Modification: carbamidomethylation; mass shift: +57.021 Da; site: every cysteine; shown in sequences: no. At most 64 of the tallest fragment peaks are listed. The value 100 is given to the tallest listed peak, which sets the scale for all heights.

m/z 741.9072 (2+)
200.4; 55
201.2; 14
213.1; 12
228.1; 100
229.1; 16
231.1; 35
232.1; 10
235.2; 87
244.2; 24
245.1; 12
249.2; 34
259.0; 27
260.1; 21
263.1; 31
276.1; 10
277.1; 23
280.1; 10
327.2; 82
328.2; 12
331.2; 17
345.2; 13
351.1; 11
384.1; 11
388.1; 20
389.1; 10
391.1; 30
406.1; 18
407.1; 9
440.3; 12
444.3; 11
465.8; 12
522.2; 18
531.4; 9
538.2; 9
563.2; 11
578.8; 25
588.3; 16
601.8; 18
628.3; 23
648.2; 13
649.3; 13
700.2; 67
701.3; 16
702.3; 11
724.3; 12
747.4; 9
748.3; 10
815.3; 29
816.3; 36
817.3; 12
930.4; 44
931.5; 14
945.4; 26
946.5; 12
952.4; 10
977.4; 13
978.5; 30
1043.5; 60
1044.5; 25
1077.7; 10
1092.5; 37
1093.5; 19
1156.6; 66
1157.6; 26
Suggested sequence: NIVIIDDHQLFR 99%
Mods: none; Formula: C67H107N19O19; Monoisotopic mass: 1481.7991 Da; Error: +0.5 ppm; Matched intensity: 41%; Bond coverage: 7 of 11; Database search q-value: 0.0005; From protein: Transcriptional regulatory protein DegU (degU, P13800); Position in protein: 5-16
Fragment assignments:
200.4; 55 <?>
201.2; 14 <?>
213.1; 12 <?>
228.1; 100 <b2>
229.1; 16 <?>
231.1; 35 <?>
232.1; 10 <?>
235.2; 87 <?>
244.2; 24 <?>
245.1; 12 <?>
249.2; 34 <?>
259.0; 27 <?>
260.1; 21 <?>
263.1; 31 <?>
276.1; 10 <?>
277.1; 23 <?>
280.1; 10 <?>
327.2; 82 <b3>
328.2; 12 <?>
331.2; 17 <?>
345.2; 13 <?>
351.1; 11 <?>
384.1; 11 <?>
388.1; 20 <?>
389.1; 10 <?>
391.1; 30 <?>
406.1; 18 <?>
407.1; 9 <?>
440.3; 12 <b4>
444.3; 11 <?>
465.8; 12 <y7++>
522.2; 18 <y8++>
531.4; 9 <?>
538.2; 9 <?>
563.2; 11 <y4>
578.8; 25 <y9++>
588.3; 16 <?>
601.8; 18 <?>
628.3; 23 <y10++>
648.2; 13 <?>
649.3; 13 <?>
700.2; 67 <y5>
701.3; 16 <y5 iso1>
702.3; 11 <?>
724.3; 12 <?>
747.4; 9 <?>
748.3; 10 <?>
815.3; 29 <y6>
816.3; 36 <?>
817.3; 12 <?>
930.4; 44 <y7>
931.5; 14 <y7 iso1>
945.4; 26 <?>
946.5; 12 <?>
952.4; 10 <?>
977.4; 13 <?>
978.5; 30 <?>
1043.5; 60 <y8>
1044.5; 25 <y8 iso1>
1077.7; 10 <?>
1092.5; 37 <?>
1093.5; 19 <?>
1156.6; 66 <y9>
1157.6; 26 <y9 iso1>

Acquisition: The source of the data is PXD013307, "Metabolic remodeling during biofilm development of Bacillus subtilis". Organism of origin: Bacillus subtilis subsp. subtilis NCIB 3610 = ATCC 6051 = DSM 10. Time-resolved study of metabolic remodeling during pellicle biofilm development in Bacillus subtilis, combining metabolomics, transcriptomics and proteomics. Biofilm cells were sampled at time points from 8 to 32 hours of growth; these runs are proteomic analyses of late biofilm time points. The sample: strain: NCIB 3610; material: pellicle biofilm cells; time: 32 h. Cleaved with trypsin. Peptides were fragmented with HCD. Low-resolution MS/MS; allow 0.5 m/z on fragment masses.